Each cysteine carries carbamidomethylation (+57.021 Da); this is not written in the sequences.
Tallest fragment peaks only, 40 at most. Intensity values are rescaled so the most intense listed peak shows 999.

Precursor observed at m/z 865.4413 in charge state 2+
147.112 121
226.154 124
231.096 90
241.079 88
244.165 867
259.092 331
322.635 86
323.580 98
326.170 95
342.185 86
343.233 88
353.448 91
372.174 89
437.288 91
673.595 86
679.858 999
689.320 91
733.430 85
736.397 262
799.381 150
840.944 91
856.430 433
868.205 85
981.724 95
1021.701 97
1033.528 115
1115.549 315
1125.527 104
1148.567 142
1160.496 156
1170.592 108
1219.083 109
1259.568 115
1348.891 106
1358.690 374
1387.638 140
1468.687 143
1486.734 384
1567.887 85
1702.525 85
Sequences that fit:
- EELPLDYHQYVVPK (99%)
Chemical formula: C81H120N18O24
Theoretical neutral mass: 1728.8723 Da
Matched intensity: 70%
Matched peaks: 147.112 -> y1 | 226.154 -> y2-H2O | 231.096 -> a2 | 241.079 -> b2-H2O | 244.165 -> y2 | 259.092 -> b2 | 326.170 -> int(PLD) | 343.233 -> y3 | 372.174 -> b3 | 679.858 -> y11++ | 733.430 -> y6 | 736.397 -> y12++ | 856.430 -> p-H2O++ | 1033.528 -> y8 | 1125.527 -> b9 | 1148.567 -> y9 | 1358.690 -> y11 | 1387.638 -> b11 | 1468.687 -> b12-H2O | 1486.734 -> b12

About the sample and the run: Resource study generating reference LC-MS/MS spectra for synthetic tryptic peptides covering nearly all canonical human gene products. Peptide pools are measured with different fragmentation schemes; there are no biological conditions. Recorded for this sample: run type: standard. Fragment ions were generated by HCD. The peptides are synthetic standards.